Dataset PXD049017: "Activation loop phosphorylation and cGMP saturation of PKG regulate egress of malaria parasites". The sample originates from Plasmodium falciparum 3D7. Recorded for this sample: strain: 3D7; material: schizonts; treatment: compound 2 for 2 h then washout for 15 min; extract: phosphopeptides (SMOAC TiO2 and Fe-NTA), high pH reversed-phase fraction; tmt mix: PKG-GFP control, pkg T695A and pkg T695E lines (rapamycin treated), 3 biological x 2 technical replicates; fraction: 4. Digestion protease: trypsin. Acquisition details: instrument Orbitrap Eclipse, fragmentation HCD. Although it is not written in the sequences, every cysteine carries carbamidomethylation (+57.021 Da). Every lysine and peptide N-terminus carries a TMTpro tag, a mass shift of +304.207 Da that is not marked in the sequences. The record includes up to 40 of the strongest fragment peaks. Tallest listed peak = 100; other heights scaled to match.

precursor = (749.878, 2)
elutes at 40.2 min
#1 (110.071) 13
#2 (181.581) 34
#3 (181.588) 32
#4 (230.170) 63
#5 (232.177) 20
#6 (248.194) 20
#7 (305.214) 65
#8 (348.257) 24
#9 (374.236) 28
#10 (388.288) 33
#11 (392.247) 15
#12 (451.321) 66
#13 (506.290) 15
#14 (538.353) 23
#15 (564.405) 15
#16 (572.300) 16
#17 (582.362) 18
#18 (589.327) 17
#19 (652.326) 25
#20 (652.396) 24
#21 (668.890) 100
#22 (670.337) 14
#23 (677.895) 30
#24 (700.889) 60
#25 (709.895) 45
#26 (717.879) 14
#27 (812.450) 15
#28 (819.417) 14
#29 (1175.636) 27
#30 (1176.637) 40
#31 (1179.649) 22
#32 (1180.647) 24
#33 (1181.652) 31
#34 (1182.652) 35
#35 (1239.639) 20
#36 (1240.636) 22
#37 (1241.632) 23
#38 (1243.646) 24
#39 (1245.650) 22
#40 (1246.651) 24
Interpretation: SNT(ph)TEMK [fairly confident]; S(ph)M(ox)DINSK [doubtful]
Modifications: phosphorylation on T3
Monoisotopic mass: 1497.7395 Da
Explained intensity: 24%
Ions assigned (best match):
#1 (110.071) 13 "n/a"
#2 (181.581) 34 "n/a"
#3 (181.588) 32 "n/a"
#4 (230.170) 63 "n/a"
#5 (232.177) 20 "n/a"
#6 (248.194) 20 "n/a"
#7 (305.214) 65 "cleaved tag"
#8 (348.257) 24 "n/a"
#9 (374.236) 28 "n/a"
#10 (388.288) 33 "n/a"
#11 (392.247) 15 "b1"
#12 (451.321) 66 "y1"
#13 (506.290) 15 "b2"
#14 (538.353) 23 "n/a"
#15 (564.405) 15 "n/a"
#16 (572.300) 16 "n/a"
#17 (582.362) 18 "y2"
#18 (589.327) 17 "b3-H3PO4"
#19 (652.326) 25 "n/a"
#20 (652.396) 24 "n/a"
#21 (668.890) 100 "n/a"
#22 (670.337) 14 "n/a"
#23 (677.895) 30 "n/a"
#24 (700.889) 60 "prec-H3PO4++"
#25 (709.895) 45 "n/a"
#26 (717.879) 14 "n/a"
#27 (812.450) 15 "y4"
#28 (819.417) 14 "b5-H3PO4"
#29 (1175.636) 27 "n/a"
#30 (1176.637) 40 "n/a"
#31 (1179.649) 22 "n/a"
#32 (1180.647) 24 "n/a"
#33 (1181.652) 31 "n/a"
#34 (1182.652) 35 "n/a"
#35 (1239.639) 20 "n/a"
#36 (1240.636) 22 "n/a"
#37 (1241.632) 23 "n/a"
#38 (1243.646) 24 "n/a"
#39 (1245.650) 22 "n/a"
#40 (1246.651) 24 "n/a"